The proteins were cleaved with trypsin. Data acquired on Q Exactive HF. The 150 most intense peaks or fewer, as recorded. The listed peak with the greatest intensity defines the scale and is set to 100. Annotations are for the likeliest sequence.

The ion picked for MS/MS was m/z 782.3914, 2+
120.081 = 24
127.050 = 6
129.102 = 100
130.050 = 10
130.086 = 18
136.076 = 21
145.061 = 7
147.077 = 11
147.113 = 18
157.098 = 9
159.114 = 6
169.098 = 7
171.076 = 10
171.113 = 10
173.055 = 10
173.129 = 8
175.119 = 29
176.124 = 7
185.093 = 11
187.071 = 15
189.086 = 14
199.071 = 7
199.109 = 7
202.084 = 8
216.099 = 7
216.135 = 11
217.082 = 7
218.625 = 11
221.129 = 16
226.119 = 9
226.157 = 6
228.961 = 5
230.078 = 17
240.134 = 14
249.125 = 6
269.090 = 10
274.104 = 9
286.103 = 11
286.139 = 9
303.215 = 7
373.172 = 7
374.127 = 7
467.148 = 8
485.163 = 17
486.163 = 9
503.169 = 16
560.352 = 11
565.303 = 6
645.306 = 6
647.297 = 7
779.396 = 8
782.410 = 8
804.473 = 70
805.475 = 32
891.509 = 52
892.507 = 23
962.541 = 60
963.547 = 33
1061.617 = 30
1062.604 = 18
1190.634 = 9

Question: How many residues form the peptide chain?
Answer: 16 residues in total.

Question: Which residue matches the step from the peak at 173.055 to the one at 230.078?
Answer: Here the gap is 57.023, a match for glycine (G) with its residue mass of 57.021.

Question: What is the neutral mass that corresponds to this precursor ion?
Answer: Subtract 1.00728 from the m/z and multiply the result by 2: 1562.768 Da.

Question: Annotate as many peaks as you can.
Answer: y1 +R at 175.119, y2 +K at 303.215, y5 +GSL at 560.352, y7 +PF at 804.473, y8 +S at 891.509, y9 +A at 962.541, y10 +V at 1061.617, y11 +E at 1190.634, b2 +DG at 173.055, b3 +G at 230.078, b5 +SG at 374.127, b6 +E at 503.169, b6-H2O at 485.163, a2 at 145.061, a3 at 202.084, SP-CO internal at 157.098, VA internal at 171.113, SP internal at 185.093, GE internal at 187.071, SGE internal at 274.104, GEV internal at 286.139, SGEV internal at 373.172, F immonium at 120.081, y1+i at 176.124, b6-H2O+i at 486.163, y7+i at 805.475, y8+i at 892.507, y9+i at 963.547

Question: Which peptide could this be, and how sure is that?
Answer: DGGSGEVASPFGSLKR 0.99

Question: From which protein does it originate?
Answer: GYF domain-containing protein (CNMCM8927_009487, A0AAN5YLG3, Aspergillus lentulus), residues 294 to 309; number of other genes with the same peptide: 4.